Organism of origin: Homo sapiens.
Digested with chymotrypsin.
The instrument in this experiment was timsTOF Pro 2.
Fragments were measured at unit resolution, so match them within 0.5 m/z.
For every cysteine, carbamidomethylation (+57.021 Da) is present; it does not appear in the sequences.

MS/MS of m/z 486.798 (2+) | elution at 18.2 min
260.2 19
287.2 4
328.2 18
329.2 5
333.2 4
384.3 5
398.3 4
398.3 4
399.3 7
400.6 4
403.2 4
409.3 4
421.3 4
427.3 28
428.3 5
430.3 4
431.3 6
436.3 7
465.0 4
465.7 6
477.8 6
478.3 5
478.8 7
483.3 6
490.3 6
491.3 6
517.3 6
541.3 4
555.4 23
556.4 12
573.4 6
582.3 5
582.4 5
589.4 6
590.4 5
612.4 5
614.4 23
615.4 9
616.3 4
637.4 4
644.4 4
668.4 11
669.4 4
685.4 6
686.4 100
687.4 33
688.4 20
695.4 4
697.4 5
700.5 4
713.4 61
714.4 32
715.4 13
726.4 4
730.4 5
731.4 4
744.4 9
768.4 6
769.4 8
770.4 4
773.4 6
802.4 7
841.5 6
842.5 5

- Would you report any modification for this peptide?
  No modifications to list.

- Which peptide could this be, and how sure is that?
  - TGKPVMVKL (very strong, 99%)

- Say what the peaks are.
  260.2 (y2); 287.2 (b3); 384.3 (b4); 483.3 (b5); 490.3 (y4); 589.4 (y5); 614.4 (b6); 615.4 (b6 isotope); 668.4 (y6-H2O); 686.4 (y6); 687.4 (y6 isotope); 695.4 (b7-H2O); 713.4 (b7); 714.4 (b7 isotope); 841.5 (b8)